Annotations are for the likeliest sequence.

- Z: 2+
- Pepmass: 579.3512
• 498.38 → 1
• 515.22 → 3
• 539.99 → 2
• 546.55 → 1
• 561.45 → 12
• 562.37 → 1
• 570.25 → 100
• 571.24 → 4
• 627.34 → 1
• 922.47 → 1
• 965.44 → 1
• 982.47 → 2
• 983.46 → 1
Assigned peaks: no assignments
Best hit: no peptide assigned

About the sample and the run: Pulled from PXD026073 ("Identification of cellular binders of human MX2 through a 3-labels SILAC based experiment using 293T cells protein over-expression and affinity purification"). Sample from Homo sapiens. The sample: strain: 293T; material: cell lysate; extract: streptavidin affinity purification. Protease: trypsin. The mass spectrometer was LTQ Orbitrap Velos. The fragment scans are low resolution (about ±0.5 m/z).